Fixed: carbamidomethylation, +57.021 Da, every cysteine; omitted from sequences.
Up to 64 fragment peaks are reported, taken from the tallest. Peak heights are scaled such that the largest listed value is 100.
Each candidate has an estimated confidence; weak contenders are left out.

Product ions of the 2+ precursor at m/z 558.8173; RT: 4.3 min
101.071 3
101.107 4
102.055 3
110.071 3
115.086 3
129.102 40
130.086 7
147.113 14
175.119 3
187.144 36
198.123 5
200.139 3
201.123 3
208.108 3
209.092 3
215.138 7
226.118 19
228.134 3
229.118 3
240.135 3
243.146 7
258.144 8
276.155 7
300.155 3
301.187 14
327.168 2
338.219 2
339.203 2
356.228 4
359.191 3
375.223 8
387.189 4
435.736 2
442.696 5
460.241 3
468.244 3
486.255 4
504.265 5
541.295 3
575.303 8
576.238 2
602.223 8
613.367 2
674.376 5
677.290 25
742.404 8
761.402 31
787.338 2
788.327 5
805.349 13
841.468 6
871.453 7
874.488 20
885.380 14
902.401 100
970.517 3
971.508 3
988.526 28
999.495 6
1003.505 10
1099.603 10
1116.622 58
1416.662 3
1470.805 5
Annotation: y1 +K = 147.113; y2 +E = 276.155; y3 +V = 375.223; y4 +E = 504.265; y5 +A = 575.303; y6 +V = 674.376; y7 +S = 761.402; y8 +I = 874.488; y9 +N = 988.526; b2 +KN = 243.146; b3 +I = 356.228; b6 +SVA = 613.367; b7 +E = 742.404; b8 +V = 841.468; b9 +E = 970.517; y1-H2O = 129.102; y1-NH3 = 130.086; y2-H2O = 258.144; y4-H2O = 486.255; y9-NH3 = 971.508; b2-NH3 = 226.118; b3-H2O = 338.219; b3-NH3 = 339.203; a1 = 101.107; p = 1116.622; internal VAE = 300.155; internal SVAE = 387.189; E immonium = 102.055
Assignment: KNISVAEVEK
ID confidence: 99%
Modifications: none; Formula: C48H85N13O17; Calculated monoisotopic mass: 1115.6186 Da; Precursor error: +1.3 ppm; Intensity explained: 49%; Neutral mass: 1115.620 Da; Order not fixed by the main ion series: none

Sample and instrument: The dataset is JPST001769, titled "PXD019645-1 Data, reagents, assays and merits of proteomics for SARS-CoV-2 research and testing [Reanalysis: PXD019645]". Protease: trypsin. Data acquired on Orbitrap Fusion Lumos.